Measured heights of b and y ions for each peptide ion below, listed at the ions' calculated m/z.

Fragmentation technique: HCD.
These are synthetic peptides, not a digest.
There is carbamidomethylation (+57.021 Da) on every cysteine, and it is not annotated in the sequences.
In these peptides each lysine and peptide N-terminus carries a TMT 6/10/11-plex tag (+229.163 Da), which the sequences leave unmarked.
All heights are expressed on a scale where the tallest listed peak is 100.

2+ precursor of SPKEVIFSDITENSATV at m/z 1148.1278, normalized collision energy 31
219.13  6 <y2>
317.20  14 <b1>
491.25  2 <y5>
673.91  8 <b8++>
721.34  2 <y7>
731.42  100 <b9++>
771.51  3 <b3>
787.96  47 <b10++>
838.49  42 <b11++>
900.56  15 <b4>
903.01  55 <b12++>
960.03  74 <b13++>
990.03  11 <y16++>
999.62  16 <b5>
1003.55  64 <b14++>
1039.06  40 <b15++>
1089.59  27 <b16++>
1112.71  18 <b6>
1183.55  2 <y11>
1259.78  10 <b7>
1346.81  3 <b8>
1461.84  13 <b9>
1574.92  7 <b10>
1675.97  3 <b11>

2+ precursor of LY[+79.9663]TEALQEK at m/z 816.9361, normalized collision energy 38
343.25  78 <b1>
376.28  100 <y1>
505.32  48 <y2>
586.28  34 <b2>
633.38  48 <y3>
687.33  13 <b3>
746.46  31 <y4>
816.37  40 <b4>
887.41  38 <b5>
946.54  10 <y6>
1000.50  25 <b6>
1047.59  10 <y7>
1128.55  13 <b7>
1257.60  10 <b8>
1290.62  7 <y8>

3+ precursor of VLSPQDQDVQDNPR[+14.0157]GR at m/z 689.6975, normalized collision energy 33
175.12  3 <y1>
232.14  6 <y2>
250.16  7 <y4++>
307.18  100 <y5++>
329.24  13 <b1>
364.69  3 <y6++>
428.72  3 <y7++>
442.32  11 <b2>
478.26  52 <y8++>
529.35  23 <b3>
535.77  2 <y9++>
599.80  34 <y10++>
613.35  5 <y5>
657.31  2 <y11++>
728.38  1 <y6>
754.47  6 <b5>
769.87  5 <y13++>
813.38  5 <y14++>
869.49  13 <b6>
869.93  9 <y15++>
918.48  1 <b14++>
946.99  2 <b15++>
997.55  1 <b7>
1112.58  9 <b8>
1454.73  8 <b11>

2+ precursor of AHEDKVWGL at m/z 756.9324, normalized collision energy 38
301.21  66 <b1>
438.27  35 <b2>
520.30  77 <b5++>
567.31  26 <b3>
569.83  86 <b6++>
606.83  15 <y8++>
662.87  51 <b7++>
682.34  100 <b4>
691.39  31 <b8++>
831.53  48 <y5>
946.56  24 <y6>
1039.59  4 <b5>
1075.60  20 <y7>
1212.66  20 <y8>